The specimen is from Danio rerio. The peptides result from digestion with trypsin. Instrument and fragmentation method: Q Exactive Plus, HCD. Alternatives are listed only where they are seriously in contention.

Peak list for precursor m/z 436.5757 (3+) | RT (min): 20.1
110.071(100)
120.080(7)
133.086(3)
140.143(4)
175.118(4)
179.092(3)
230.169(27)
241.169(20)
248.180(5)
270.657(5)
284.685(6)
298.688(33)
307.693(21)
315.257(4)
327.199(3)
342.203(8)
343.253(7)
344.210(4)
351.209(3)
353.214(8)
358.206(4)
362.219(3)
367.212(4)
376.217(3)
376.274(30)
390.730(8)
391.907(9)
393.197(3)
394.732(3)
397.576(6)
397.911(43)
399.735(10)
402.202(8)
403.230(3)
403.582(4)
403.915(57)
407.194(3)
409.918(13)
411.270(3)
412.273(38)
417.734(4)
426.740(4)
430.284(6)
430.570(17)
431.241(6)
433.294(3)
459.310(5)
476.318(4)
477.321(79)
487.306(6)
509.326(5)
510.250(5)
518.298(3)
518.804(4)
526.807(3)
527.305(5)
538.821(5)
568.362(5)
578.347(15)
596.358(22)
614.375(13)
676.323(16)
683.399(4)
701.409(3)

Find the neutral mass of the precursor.
1306.705 Da, the result of (m/z minus 1.00728) times 3.

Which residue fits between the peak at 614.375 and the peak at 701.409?
With a residue mass of 87.032, serine (S) matches the gap of 87.034.

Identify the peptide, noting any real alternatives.
(+229.16)-LS(+79.97)PSHTK(+229.16)
How sure: 0.99

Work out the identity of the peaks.
- 376.274: y1+
- 477.321: y2+
- 614.375: y3+
- 307.693: y3++
- 701.409: y4+
- 351.209: y4++
- 399.735: y5++
- 343.253: b1+
- 510.250: b2+
- 459.310: y2-H2O+
- 298.688: y3-H2O++
- 683.399: y4-H2O+
- 342.203: y4-H2O++
- 390.730: y5-H2O++
- 412.273: b2-H3PO4+
- 509.326: b3-H3PO4+
- 596.358: b4-H3PO4+
- 676.323: b4-H2O+
- 367.212: b5-H3PO4++
- 407.194: b5-H2O++
- 417.734: b6-H3PO4++
- 315.257: a1+
- 403.915: precursor-H3PO4+++
- 430.570: precursor-H2O+++
- 110.071: Imm-H
- 230.169: intact tag